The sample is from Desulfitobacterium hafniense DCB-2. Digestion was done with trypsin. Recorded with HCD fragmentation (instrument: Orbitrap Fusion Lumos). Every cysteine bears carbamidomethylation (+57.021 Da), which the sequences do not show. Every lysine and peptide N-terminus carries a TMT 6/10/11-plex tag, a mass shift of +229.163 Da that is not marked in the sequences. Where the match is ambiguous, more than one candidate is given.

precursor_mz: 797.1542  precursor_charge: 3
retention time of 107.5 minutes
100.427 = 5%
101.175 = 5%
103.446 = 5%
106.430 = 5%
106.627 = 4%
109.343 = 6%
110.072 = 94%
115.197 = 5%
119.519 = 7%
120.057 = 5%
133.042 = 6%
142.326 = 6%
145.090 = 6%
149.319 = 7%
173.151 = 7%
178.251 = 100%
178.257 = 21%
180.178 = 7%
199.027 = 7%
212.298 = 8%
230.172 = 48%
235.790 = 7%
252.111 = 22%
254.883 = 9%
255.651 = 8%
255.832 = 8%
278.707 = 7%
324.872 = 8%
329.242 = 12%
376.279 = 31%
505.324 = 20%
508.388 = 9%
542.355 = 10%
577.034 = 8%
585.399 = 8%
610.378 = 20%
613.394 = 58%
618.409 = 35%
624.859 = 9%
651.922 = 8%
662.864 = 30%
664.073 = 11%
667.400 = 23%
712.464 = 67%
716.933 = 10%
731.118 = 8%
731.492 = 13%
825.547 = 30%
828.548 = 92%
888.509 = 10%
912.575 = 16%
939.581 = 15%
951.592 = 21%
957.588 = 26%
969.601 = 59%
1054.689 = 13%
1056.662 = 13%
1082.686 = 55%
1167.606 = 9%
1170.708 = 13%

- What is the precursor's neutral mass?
  A neutral mass of 2388.441 Da follows from (m/z − 1.00728) × 3.

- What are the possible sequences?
  - VNVAVISGLHNVEPILEK 99%

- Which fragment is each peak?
  376.279 = y1, 505.324 = y2, 618.409 = y3, 731.492 = y4, 828.548 = y5, 957.588 = y6, 1056.662 = y7, 1170.708 = y8, 329.242 = b1, 542.355 = b3, 613.394 = b4, 712.464 = b5, 825.547 = b6, 912.575 = b7, 969.601 = b8, 1082.686 = b9, 610.378 = b10^2, 667.400 = b11^2, 716.933 = b12^2, 939.581 = y6-H2O, 951.592 = b8-H2O, 585.399 = a4, 1054.689 = a9, 252.111 = int. HN, 110.072 = immonium H, 230.172 = whole tag

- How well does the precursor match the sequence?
  From the calculated m/z, 797.1455, an error of +10.9 ppm follows.

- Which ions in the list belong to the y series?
  y1, y2, y3, y4, y5, y6, y7 and y8.